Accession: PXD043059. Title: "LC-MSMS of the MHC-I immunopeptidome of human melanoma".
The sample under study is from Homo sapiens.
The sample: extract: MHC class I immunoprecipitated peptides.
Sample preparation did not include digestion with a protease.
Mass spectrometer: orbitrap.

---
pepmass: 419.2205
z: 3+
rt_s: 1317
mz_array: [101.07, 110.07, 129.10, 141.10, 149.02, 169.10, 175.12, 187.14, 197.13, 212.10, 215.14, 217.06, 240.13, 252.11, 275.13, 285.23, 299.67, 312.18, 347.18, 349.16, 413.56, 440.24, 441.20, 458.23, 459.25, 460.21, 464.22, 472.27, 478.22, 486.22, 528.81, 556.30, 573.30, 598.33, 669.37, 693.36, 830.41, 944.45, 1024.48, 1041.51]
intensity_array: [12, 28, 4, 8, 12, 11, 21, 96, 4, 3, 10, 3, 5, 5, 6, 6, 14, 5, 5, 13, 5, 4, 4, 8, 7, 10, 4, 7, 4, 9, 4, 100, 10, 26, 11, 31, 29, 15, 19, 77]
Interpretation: TLPNHHPFHR
Match confidence: very strong, 99%
Theoretical neutral mass: 1254.6370 Da
Intensity explained: 74%
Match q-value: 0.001
Protein match: Exocyst complex component 1 (EXOC1, Q9NV70)
Protein positions: 374-383
Assigned peaks: {"175.12": "y1", "312.18": "y2", "459.25": "y3", "556.30": "y4", "693.36": "y5", "347.18": "y5(2+)", "830.41": "y6", "944.45": "y7", "1041.51": "y8", "215.14": "b2", "1024.48": "y8-17", "197.13": "b2-18", "464.22": "b8-17(2+)", "187.14": "a2", "212.10": "internal PN", "252.11": "internal NH", "275.13": "internal HH", "349.16": "internal PNH", "486.22": "internal PNHH", "110.07": "imm. H"}